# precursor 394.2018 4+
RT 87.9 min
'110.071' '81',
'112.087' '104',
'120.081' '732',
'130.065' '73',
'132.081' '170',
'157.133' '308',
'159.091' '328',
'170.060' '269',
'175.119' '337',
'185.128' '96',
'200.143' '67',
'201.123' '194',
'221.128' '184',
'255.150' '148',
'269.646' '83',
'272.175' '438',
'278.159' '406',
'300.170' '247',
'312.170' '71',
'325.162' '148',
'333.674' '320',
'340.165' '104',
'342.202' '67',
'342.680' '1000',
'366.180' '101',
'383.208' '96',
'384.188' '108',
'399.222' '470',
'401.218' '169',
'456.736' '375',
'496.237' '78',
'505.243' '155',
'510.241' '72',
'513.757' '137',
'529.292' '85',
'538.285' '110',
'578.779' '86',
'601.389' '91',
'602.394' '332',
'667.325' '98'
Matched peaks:
* 175.119 = y1
* 278.159 = y4++
* 342.680 = y5++
* 399.222 = y6++
* 456.736 = y7++
* 513.757 = y8++
* 300.170 = b2
* 401.218 = b3
* 538.285 = y4-NH3
* 269.646 = y4-NH3++
* 667.325 = y5-NH3
* 333.674 = y5-H2O++
* 505.243 = y8-NH3++
* 578.779 = y9-NH3++
* 383.208 = b3-H2O
* 272.175 = a2
* 510.241 = int(ESHR)
* 110.071 = imm(H)
* 112.087 = imm(R-NH3)
* 120.081 = imm(F)
* 159.091 = imm(W)
Assignment: WITFNDIESHRR
Match confidence: 0.99
Elemental formula: C70H104N22O20; Calculated monoisotopic mass: 1572.7797 Da; Intensity explained: 68%; Bonds covered: 8 of 11; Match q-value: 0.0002; Species: Aedes aegypti; Order not shown by the fragments: W1-I2, S9-R11

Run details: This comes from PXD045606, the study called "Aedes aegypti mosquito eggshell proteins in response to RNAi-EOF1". This sample is of Aedes aegypti aegypti origin. Recorded for this sample: material: eggshell from mature ovarian follicles; extract: 6 M guanidine hydrochloride extraction, gel band; time: 4 days after blood meal. Peptides were generated by digestion with trypsin. Mass spectrometer used: Q Exactive Plus.